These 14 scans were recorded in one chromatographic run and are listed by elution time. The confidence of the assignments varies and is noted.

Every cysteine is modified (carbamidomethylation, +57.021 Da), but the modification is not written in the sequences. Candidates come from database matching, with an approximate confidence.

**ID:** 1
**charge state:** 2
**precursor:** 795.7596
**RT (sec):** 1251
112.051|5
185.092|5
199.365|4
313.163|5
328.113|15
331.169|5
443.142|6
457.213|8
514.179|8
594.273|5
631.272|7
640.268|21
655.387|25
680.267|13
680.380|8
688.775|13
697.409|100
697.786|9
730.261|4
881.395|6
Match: DPDDASEAHGS(ph)S(ph)SR
Confidence: 20%
Competing matches: DPDDASEAHGS(ph)SS(ph)R (15%); DPDDAS(ph)EAHGSS(ph)SR (15%); DPDDAS(ph)EAHGSSS(ph)R (15%)
Neutral mass: 1589.505 Da
Annotated peaks (first sequence): 185.092: a2, 328.113: b3, 331.169: y3-H3PO4, 443.142: b4, 514.179: b5, 730.261: b7

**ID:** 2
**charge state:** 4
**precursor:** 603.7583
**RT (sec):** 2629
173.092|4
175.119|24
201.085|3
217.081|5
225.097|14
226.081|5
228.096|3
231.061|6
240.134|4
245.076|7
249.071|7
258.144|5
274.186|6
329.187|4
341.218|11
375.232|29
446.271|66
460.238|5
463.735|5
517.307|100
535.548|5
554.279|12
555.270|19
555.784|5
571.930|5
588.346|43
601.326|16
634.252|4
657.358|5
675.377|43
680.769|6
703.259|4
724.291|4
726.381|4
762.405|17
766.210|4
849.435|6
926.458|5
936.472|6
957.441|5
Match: HSDS(ph)GSDSKHDATASSSSAAATVR
Confidence: 45%
Competing matches: HSDSGS(ph)DSKHDATASSSSAAATVR (30%); HSDSGSDS(ph)KHDATASSSSAAATVR (15%); HSDSGSDSKHDAT(ph)ASSSSAAATVR (5%)
Neutral mass: 2411.004 Da
Annotated peaks (first sequence): 173.092: internal-AT, 175.119: y1, 225.097: b2, 274.186: y2, 329.187: y7-H2O++, 375.232: y3, 446.271: y4, 517.307: y5, 588.346: y6, 657.358: y7-H2O, 675.377: y7, 703.259: b13++, 762.405: y8, 766.210: b7, 849.435: y9, 936.472: y10

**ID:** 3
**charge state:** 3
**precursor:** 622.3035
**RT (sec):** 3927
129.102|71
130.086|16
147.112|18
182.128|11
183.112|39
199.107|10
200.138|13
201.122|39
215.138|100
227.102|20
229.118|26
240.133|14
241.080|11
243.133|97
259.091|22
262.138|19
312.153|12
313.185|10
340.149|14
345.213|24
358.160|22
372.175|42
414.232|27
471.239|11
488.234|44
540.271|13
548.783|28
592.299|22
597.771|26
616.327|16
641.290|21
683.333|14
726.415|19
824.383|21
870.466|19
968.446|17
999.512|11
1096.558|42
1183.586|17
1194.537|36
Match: IEEVLSPEGSPSKS(ph)PTK
Confidence: 95%
PTMs: phosphorylation on S14; Neutral mass: 1863.889 Da
Annotated peaks: 129.102: y1-H2O, 130.086: y1-NH3, 147.112: y1, 183.112: internal-LS-H2O, 199.107: internal-PT, 201.122: internal-LS, 215.138: a2, 227.102: internal-PE, 229.118: internal-EV, 241.080: internal-EE-H2O, 243.133: b2, 259.091: internal-EE, 313.185: internal-PSK, 340.149: internal-EEV-H2O, 345.213: y3, 358.160: internal-EEV, 372.175: b3, 414.232: y4-H3PO4, 471.239: b4, 548.783: y11-H3PO4++, 592.299: y12-H3PO4++, 597.771: y11++, 641.290: y12++, 726.415: y7-H3PO4, 824.383: y7, 870.466: y9-H3PO4, 968.446: y9, 999.512: y10-H3PO4, 1096.558: y11-H3PO4, 1183.586: y12-H3PO4, 1194.537: y11

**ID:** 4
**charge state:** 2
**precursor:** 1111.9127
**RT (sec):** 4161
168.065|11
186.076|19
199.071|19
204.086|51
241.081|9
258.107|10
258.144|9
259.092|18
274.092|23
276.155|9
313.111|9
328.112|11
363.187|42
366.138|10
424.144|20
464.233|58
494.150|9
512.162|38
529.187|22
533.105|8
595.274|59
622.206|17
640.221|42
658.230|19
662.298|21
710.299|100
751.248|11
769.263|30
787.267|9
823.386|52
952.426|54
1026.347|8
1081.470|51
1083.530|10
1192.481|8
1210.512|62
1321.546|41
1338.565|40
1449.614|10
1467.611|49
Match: ESES(ph)DQEQEEEIDMTSEK
Confidence: 50%
Competing matches: ES(ph)ESDQEQEEEIDMTSEK (50%)
Neutral mass: 2221.811 Da
Annotated peaks (first sequence): 199.071: b2-H2O, 241.081: internal-EE-H2O, 258.107: internal-QE, 258.144: y2-H2O, 259.092: internal-EE, 276.155: y2, 328.112: b3-H2O, 363.187: y3, 464.233: y4, 595.274: y5, 658.230: b6-H3PO4, 710.299: y6, 787.267: b7-H3PO4, 823.386: y7, 952.426: y8, 1081.470: y9, 1210.512: y10, 1321.546: y11-NH3, 1338.565: y11, 1449.614: y12-H2O, 1467.611: y12

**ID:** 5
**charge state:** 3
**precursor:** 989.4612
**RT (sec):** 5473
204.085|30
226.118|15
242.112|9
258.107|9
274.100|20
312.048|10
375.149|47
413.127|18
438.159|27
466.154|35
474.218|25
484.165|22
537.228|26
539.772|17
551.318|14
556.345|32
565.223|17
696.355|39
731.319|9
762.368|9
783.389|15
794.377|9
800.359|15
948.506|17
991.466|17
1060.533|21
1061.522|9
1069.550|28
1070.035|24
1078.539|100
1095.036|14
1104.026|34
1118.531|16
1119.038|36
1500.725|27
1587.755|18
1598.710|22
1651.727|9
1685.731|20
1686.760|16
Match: TSADVQEPASPVVSPQQS(ph)PPTSPHTWR
Confidence: 90%
PTMs: phosphorylation on S18; Neutral mass: 2965.362 Da
Annotated peaks: 226.118: internal-PQ, 242.112: b3-H2O, 258.107: internal-QE, 274.100: internal-SAD, 375.149: b4, 474.218: b5, 539.772: y9++, 551.318: internal-PASPVV, 696.355: y5, 731.319: b7, 783.389: y6, 794.377: y14-H3PO4++, 1060.533: y9-H2O, 1061.522: y9-NH3, 1069.550: y20-H3PO4++, 1078.539: y9, 1118.531: y20++, 1119.038: y20++ isotope, 1500.725: y13-H3PO4, 1587.755: y14-H3PO4, 1598.710: y13, 1685.731: y14

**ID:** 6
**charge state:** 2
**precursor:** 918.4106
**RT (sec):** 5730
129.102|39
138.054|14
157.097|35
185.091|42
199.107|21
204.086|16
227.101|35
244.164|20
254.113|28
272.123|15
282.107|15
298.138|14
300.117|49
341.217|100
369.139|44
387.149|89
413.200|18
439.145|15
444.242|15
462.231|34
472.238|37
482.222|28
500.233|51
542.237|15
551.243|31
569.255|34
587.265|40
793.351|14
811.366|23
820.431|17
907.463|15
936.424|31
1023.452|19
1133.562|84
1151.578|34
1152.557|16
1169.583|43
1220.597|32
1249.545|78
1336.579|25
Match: SPSDLSPESPMLSS(ph)PPK
Confidence: 80%
Competing matches: SPSDLSPESPMLS(ph)SPPK (20%)
Neutral mass: 1834.807 Da
Annotated peaks (first sequence): 129.102: y1-H2O, 157.097: a2, 185.091: b2, 199.107: internal-PE-CO, 227.101: internal-PE, 244.164: y2, 254.113: b3-H2O, 272.123: b3, 282.107: internal-PSD-H2O, 300.117: internal-PSD, 341.217: y3, 369.139: b4-H2O, 387.149: b4, 413.200: internal-PSDL, 472.238: a5, 482.222: b5-H2O, 500.233: b5, 569.255: b6-H2O, 587.265: b6, 936.424: y8, 1023.452: y9, 1151.578: y11-H3PO4, 1249.545: y11, 1336.579: y12

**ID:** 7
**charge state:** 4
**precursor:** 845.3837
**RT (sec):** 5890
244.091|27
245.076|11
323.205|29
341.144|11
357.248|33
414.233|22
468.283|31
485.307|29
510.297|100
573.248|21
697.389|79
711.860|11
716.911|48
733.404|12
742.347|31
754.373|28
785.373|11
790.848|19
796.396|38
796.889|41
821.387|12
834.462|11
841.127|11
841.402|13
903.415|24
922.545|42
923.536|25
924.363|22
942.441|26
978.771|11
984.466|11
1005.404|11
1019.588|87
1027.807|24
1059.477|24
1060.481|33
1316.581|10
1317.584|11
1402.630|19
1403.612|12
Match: SLENET(ph)LNKEEDCHS(ph)PTSKPPKPDQPLK
Confidence: 45%
Competing matches: SLENETLNKEEDCHS(ph)PTS(ph)KPPKPDQPLK (15%); S(ph)LENETLNKEEDCHS(ph)PTSKPPKPDQPLK (10%); SLENETLNKEEDCHS(ph)PT(ph)SKPPKPDQPLK (10%)
Neutral mass: 3377.506 Da
Annotated peaks (first sequence): 244.091: internal-EN, 245.076: internal-ED, 323.205: internal-KPP, 341.144: internal-PDQ, 357.248: y3, 414.233: internal-PTSK, 468.283: y4-NH3, 485.307: y4, 510.297: y9++, 573.248: b5, 697.389: y6, 716.911: y13++, 841.127: p-NH3++++, 922.545: y8, 1019.588: y9, 1403.612: y23++

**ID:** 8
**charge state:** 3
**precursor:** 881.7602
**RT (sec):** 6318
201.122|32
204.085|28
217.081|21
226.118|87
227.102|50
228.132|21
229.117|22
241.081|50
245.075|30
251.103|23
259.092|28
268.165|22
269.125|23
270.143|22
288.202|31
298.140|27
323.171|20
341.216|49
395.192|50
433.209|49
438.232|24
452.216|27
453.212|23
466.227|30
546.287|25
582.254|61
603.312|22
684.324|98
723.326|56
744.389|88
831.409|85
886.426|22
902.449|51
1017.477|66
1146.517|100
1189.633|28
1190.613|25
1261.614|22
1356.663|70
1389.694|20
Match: ERPKTPPSNLS(ph)PIEDASPTEELR
Confidence: 40%
Competing matches: ERPKT(ph)PPSNLSPIEDASPTEELR (35%); ERPKTPPS(ph)NLSPIEDASPTEELR (15%)
Neutral mass: 2642.259 Da
Annotated peaks (first sequence): 217.081: internal-ED-CO, 228.132: internal-NL, 241.081: internal-EE-H2O, 245.075: internal-ED, 259.092: internal-EE, 269.125: b2-NH3, 288.202: y2, 438.232: b8-H2O++, 546.287: y4, 684.324: b12-NH3++, 744.389: y6, 831.409: y7, 902.449: y8, 1017.477: y9, 1146.517: y10, 1189.633: b11-H3PO4, 1356.663: y12

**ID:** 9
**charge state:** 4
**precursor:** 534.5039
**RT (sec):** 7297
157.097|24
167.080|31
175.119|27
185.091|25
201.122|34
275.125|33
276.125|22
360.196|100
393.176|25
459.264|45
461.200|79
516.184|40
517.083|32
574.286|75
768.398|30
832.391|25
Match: SPFEIIS(ph)PPASPPEM(ox)VGQR
Confidence: 50%
Competing matches: SPFEIISPPAS(ph)PPEM(ox)VGQR (40%)
Neutral mass: 2133.986 Da
Annotated peaks (first sequence): 157.097: a2, 167.080: b2-H2O, 175.119: y1, 185.091: b2, 360.196: y3, 459.264: y4, 461.200: b4, 574.286: b5, 768.398: y7-CH4SO, 832.391: y7

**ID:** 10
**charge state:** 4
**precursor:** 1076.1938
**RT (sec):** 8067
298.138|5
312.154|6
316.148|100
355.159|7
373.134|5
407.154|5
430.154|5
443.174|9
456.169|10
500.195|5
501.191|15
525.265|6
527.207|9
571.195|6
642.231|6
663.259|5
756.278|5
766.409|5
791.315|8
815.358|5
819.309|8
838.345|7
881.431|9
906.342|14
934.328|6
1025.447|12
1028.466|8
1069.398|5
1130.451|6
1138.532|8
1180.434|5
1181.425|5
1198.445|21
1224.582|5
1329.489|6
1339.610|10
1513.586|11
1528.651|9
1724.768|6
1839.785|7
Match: NEEGAPQEGILQDM(ox)PVDPDNEAYEMPSEEGYQDYEPEA
Confidence: 90%
PTMs: oxidation on M14; Neutral mass: 4300.746 Da
Annotated peaks: 298.138: y3-H2O, 312.154: internal-PVD, 316.148: y3, 355.159: internal-PQE, 373.134: b3, 407.154: internal-YQD, 430.154: b4, 443.174: internal-PSEE, 456.169: internal-PDNE, 500.195: internal-PSEEG, 501.191: b5, 525.265: internal-PQEGI, 527.207: internal-PDNEA, 663.259: internal-PSEEGY, 1025.447: b10, 1138.532: b11, 1513.586: y13, 1528.651: b14, 1724.768: b16, 1839.785: b17

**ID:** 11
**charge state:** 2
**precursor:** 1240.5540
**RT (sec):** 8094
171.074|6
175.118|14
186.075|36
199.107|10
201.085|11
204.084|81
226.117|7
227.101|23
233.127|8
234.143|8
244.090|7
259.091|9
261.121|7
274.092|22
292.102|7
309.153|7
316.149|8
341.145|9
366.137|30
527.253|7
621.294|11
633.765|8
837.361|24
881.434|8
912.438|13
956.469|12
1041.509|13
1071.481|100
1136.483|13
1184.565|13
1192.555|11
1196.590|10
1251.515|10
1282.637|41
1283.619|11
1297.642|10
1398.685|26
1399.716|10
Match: AQWGS(ph)NMQVTLIPTHDSEVMR
Confidence: 85%
PTMs: phosphorylation on S5; Neutral mass: 2479.093 Da
Annotated peaks: 175.118: y1, 316.149: internal-SEV, 621.294: y5, 1071.481: y9, 1184.565: y10, 1297.642: y11, 1398.685: y12

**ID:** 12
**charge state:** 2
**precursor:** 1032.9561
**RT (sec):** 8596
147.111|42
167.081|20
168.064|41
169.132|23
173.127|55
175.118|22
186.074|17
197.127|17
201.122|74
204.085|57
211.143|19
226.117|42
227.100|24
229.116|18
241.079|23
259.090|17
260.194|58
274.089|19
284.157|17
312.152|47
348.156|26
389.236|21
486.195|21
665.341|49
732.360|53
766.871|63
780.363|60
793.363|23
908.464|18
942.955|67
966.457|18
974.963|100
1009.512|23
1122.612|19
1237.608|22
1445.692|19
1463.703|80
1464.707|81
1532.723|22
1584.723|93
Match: SLM(ox)SS(ph)PEDLTKDFEELK
Confidence: 98%
PTMs: oxidation on M3 and phosphorylation on S5; Neutral mass: 2063.898 Da
Annotated peaks: 147.111: y1, 173.127: a2, 201.122: b2, 227.100: internal-PE, 229.116: internal-DL, 241.079: internal-EE-H2O, 259.090: internal-EE, 260.194: y2, 284.157: b3-CH4SO, 348.156: b3, 389.236: y3, 665.341: y5, 732.360: y12++, 766.871: y13-H3PO4++, 780.363: y6, 908.464: y7, 1009.512: y8, 1237.608: y10, 1445.692: y12-H2O, 1463.703: y12, 1464.707: y12 isotope, 1532.723: y13-H3PO4

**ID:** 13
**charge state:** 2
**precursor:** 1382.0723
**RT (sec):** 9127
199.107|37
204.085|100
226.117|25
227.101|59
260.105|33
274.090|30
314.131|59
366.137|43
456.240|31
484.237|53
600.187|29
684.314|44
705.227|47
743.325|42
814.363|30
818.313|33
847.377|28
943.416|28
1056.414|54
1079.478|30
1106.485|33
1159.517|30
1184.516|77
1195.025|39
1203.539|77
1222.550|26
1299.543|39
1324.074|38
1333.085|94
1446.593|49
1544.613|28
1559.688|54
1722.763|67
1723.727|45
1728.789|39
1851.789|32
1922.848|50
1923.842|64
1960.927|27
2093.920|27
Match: MGAPESGLAEYLFDKHTLGDS(ph)DNES
Confidence: 85%
PTMs: phosphorylation on S21; Neutral mass: 2762.130 Da
Annotated peaks: 199.107: internal-PE-CO, 226.117: internal-GAP, 227.101: internal-PE, 260.105: b3, 314.131: internal-PES, 484.237: internal-PESGL, 705.227: y7-H3PO4, 743.325: b8, 814.363: b9, 818.313: y8-H3PO4, 943.416: b10, 1056.414: y10-H3PO4, 1106.485: b11, 1184.516: y11-H3PO4, 1203.539: y22-H3PO4++, 1299.543: y12-H3PO4, 1333.085: p-H3PO4++, 1446.593: y13-H3PO4, 1544.613: y13, 1559.688: y14-H3PO4, 1722.763: y15-H3PO4, 1728.789: b16-H2O, 1851.789: y16-H3PO4, 1922.848: y17-H3PO4, 1923.842: y17-H3PO4 isotope, 1960.927: b18

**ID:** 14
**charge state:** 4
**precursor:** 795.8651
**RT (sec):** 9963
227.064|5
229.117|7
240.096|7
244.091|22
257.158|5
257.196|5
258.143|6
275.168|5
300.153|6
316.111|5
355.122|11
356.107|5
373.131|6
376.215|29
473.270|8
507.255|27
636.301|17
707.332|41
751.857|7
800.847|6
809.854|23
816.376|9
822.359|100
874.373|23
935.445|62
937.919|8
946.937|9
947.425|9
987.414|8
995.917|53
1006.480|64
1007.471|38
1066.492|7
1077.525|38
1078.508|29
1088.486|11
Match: KKSEPSS(ph)PDHGSSTIEQDLAALDAEMTQK
Confidence: 55%
Competing matches: KKSEPS(ph)SPDHGSSTIEQDLAALDAEMTQK (15%); KKSEPSSPDHGSS(ph)TIEQDLAALDAEMTQK (10%); KKSEPSSPDHGS(ph)STIEQDLAALDAEMTQK (10%)
Neutral mass: 3179.431 Da
Annotated peaks (first sequence): 229.117: internal-DL, 244.091: internal-QD, 257.158: y2-H2O, 257.196: b2, 258.143: y2-NH3, 275.168: y2, 300.153: internal-DLA, 316.111: internal-DAE, 355.122: internal-EQD-H2O, 373.131: internal-EQD, 376.215: y3, 473.270: b4, 507.255: y4, 636.301: y5, 707.332: y6, 800.847: b15-H2O++, 809.854: b15++, 822.359: y7, 874.373: b16++, 935.445: y8, 946.937: b18-H3PO4++, 987.414: b18-NH3++, 995.917: b18++, 1006.480: y9, 1077.525: y10

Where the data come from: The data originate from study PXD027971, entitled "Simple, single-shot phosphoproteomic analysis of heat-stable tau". Organisms in this study: Macaca mulatta and Rattus norvegicus. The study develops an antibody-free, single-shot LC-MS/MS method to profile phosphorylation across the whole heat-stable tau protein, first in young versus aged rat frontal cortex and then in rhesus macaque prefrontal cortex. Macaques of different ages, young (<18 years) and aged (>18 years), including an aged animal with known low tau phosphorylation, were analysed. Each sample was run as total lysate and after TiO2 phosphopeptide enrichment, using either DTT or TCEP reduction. Experimental condition: material: dorsolateral prefrontal cortex; time: 19.5 years of age; age group: aged, low tau phosphorylation; extract: heat-stable fraction, TiO2 phosphopeptide enrichment. The proteins were cleaved with trypsin. The instrument was Q Exactive.